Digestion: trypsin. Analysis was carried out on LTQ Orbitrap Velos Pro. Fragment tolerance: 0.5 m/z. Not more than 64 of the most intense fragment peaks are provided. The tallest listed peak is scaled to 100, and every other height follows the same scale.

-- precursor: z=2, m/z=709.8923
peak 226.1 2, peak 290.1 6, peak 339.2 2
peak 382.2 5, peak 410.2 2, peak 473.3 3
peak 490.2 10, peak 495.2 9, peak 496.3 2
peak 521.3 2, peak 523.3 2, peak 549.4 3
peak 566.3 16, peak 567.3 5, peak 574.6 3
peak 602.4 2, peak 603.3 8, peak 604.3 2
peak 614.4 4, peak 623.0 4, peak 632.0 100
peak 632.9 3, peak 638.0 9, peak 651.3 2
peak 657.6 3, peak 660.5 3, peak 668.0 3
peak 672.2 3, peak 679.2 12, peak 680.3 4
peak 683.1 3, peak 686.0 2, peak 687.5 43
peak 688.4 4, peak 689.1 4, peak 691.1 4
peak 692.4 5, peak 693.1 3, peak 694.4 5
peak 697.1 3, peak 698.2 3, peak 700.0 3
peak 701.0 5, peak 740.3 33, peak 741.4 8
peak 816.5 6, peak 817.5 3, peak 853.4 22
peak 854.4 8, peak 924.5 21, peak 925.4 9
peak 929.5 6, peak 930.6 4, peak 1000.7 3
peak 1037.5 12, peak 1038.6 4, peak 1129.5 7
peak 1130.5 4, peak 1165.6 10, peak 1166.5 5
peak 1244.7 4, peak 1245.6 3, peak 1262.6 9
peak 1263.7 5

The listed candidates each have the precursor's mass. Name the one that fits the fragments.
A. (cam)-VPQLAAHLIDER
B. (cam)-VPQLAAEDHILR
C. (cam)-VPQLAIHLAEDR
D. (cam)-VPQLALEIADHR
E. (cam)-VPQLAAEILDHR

C
Matching b and y ions: 12 for A, 11 for B, 20 for C, 13 for D and 11 for E.

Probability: 0.90
Fragment annotation: 290.1 [y2], 490.2 [y4], 603.3 [y5], 740.3 [y6], 853.4 [y7], 924.5 [y8], 1037.5 [y9], 1165.6 [y10], 1262.6 [y11], 632.0 [y11²⁺], 382.2 [b3], 495.2 [b4], 566.3 [b5], 679.2 [b6], 816.5 [b7], 929.5 [b8], 1000.7 [b9], 1129.5 [b10], 473.3 [y4-NH3], 549.4 [b5-NH3], 226.1 [a2], 651.3 [a6], 701.0 [prec-H2O²⁺], 496.3 [b4 M+1], 567.3 [b5 M+1], 604.3 [y5 M+1], 680.3 [b6 M+1], 741.4 [y6 M+1], 817.5 [b7 M+1], 854.4 [y7 M+1], 925.4 [y8 M+1], 930.6 [b8 M+1], 1038.6 [y9 M+1], 1130.5 [b10 M+1], 1166.5 [y10 M+1], 1263.7 [y11 M+1]